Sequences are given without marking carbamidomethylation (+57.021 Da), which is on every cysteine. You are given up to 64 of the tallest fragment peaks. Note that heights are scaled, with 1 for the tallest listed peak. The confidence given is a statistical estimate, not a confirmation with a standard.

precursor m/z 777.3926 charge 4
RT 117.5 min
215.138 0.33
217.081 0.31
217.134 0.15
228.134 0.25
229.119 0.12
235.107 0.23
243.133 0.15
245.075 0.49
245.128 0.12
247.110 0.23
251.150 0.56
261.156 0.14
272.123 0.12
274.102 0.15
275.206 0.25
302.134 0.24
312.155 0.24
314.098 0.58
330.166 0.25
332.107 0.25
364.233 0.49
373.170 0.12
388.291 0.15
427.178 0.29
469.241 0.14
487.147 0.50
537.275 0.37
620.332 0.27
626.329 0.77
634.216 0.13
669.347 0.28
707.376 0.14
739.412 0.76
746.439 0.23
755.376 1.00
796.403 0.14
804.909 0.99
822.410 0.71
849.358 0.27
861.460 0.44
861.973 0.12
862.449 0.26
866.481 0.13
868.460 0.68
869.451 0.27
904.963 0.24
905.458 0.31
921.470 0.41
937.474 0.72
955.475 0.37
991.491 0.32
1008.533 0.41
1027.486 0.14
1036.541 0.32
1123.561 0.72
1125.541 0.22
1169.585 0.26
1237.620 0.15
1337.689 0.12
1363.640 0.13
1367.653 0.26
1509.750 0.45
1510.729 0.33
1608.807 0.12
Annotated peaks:
internal TI: 215.14
internal ES: 217.08
internal DI: 229.12
internal IE: 243.13
internal DE: 245.08
b2: 251.15
internal VGD: 272.12
internal GDT: 274.10
y2: 275.21
internal SVD: 302.13
internal IES-H2O: 312.16
internal DES-H2O: 314.10
internal IES: 330.17
internal DES: 332.11
b3: 364.23
internal VGDT: 373.17
y3: 388.29
b8-H2O^2: 469.24
b5: 626.33
y11^2: 669.35
b6: 739.41
y6: 746.44
y13^2: 755.38
y14-NH3^2: 796.40
y14^2: 804.91
y7: 861.46
b7: 868.46
y16^2: 904.96
y16^2 M+1: 905.46
b8-H2O: 937.47
b8: 955.48
y8: 1008.53
b9-H2O: 1036.54
y9: 1123.56
b10: 1169.59
y11: 1337.69
y24-NH3^2: 1363.64
b12-H2O: 1367.65
y13: 1509.75
y14: 1608.81
Rank 1: LHLFDIESVDESIVGDTIDFDKDDIKK
ID confidence: almost certain, 99%
Modifications: none
Formula: C138H216N32O49
Bond coverage: 17 of 26
Stretches of unproven order: L1-H2, F4-D5, V9-D10, S12-I13, G15-D16, T17-I18, K22-D24

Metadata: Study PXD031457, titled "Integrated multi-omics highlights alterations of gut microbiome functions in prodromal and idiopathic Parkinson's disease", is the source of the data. Sample details: organism: human gut metagenome; material: feces. Protease used: trypsin. Mass spectrometer: Q Exactive HF.